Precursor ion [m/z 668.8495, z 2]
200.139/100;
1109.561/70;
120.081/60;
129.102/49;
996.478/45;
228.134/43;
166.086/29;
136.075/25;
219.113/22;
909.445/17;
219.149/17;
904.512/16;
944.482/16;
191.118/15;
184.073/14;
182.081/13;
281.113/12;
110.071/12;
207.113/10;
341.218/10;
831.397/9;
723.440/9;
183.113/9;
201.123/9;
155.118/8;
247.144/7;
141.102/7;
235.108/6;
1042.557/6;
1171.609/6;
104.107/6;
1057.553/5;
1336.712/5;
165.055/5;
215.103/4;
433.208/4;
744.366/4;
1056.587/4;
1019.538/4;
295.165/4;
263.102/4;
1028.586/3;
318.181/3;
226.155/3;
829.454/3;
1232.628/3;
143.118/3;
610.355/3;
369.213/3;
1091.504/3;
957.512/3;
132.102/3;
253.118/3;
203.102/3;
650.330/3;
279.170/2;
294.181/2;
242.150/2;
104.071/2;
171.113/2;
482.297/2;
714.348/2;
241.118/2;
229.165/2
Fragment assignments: 120.081 imm(F); 166.086 y1+; 183.113 internal IS-H2O; 200.139 a2+; 201.123 internal IS; 215.103 internal VD; 219.149 internal FV-CO; 228.134 b2+; 247.144 internal FV; 263.102 y2-H2O+; 281.113 y2+; 341.218 b3+; 744.366 internal PREFVD; 909.445 y7+; 957.512 b8+; 996.478 y8+; 1028.586 a9+; 1056.587 b9+; 1109.561 y9+; 1171.609 b10+
Rank 1: NIISPREFVDF (very high, 99%)
Chemical formula: C62H93N15O18; Calculated monoisotopic mass: 1335.6823 Da; Measured neutral mass: 1335.684 Da

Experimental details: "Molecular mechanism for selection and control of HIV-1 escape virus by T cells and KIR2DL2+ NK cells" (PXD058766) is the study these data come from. Species in the dataset: Homo sapiens and Human immunodeficiency virus 1. The sample: strain: CD4.221-C*12:02; material: B lymphoblastoid cells; treatment: HIV-1 NL4-3 PolV472A infection; genotype: virus Pol V472A mutant; time: 3 days post infection; extract: HLA class I peptides (W6/32 immunoprecipitation); fraction: even fraction pool. The peptides were measured without protease digestion. Which instrument? Q Exactive HF.